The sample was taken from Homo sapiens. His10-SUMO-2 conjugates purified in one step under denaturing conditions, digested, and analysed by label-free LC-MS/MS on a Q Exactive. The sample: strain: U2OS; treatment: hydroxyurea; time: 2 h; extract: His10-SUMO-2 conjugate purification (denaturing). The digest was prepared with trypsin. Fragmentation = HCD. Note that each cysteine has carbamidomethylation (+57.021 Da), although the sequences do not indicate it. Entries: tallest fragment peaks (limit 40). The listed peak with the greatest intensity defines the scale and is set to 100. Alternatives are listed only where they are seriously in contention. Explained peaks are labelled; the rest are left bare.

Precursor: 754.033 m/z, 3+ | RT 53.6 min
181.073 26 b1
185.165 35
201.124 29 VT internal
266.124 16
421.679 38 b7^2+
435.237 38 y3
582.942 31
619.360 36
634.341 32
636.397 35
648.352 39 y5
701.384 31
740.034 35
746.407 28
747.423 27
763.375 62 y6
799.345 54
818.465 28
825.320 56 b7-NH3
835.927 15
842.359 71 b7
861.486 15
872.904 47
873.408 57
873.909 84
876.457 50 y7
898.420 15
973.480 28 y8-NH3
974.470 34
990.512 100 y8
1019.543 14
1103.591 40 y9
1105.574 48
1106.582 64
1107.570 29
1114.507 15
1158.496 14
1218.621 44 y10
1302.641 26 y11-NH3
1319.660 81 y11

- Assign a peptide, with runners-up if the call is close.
  (carb)-HQFNSNAVTDINLDNVCKK
Confidence in the match: 99%
Could also be: none in contention

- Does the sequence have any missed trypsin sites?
  The peptide has 1, after K18.

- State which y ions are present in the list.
  y3, y5, y6, y7, y8, y9, y10 and y11.